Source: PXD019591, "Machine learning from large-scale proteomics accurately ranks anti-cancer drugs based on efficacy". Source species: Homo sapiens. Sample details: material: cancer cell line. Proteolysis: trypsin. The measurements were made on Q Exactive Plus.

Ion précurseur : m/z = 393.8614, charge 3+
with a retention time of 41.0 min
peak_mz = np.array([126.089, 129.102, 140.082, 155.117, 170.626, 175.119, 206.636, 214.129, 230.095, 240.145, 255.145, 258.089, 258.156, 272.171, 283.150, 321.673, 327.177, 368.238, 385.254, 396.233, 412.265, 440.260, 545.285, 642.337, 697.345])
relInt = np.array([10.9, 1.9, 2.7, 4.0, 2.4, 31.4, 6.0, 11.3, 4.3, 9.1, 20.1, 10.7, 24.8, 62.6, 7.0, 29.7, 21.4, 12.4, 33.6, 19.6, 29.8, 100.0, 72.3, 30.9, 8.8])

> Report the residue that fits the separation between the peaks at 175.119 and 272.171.
The gap is 97.052, which matches proline (P), residue mass 97.053.

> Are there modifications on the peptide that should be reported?
Yes, it is modified: phosphorylation on S3 and carbamidomethylation on C6.

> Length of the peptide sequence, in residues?
Its length is 9 residues.

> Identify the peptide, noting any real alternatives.
RTS(ph)LPC(cam)IPR
Conf.: probable, 90%
Other candidates: RT(ph)SLPC(cam)IPR [outside chance, 10%]
The peaks do not settle the modification site.

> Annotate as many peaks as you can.
175.119 y1, 230.095 internal PC(cam)-CO, 240.145 b2-H2O, 255.145 y2-NH3, 258.089 internal PC(cam), 258.156 b2, 272.171 y2, 321.673 y5^2, 327.177 b3-H3PO4, 385.254 y3, 440.260 b4-H3PO4, 545.285 y4, 642.337 y5, 697.345 b6-H3PO4

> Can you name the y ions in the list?
y1, y2, y3, y4 and y5.

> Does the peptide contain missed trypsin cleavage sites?
The missed-cleavage count is 1, with no cut after R1.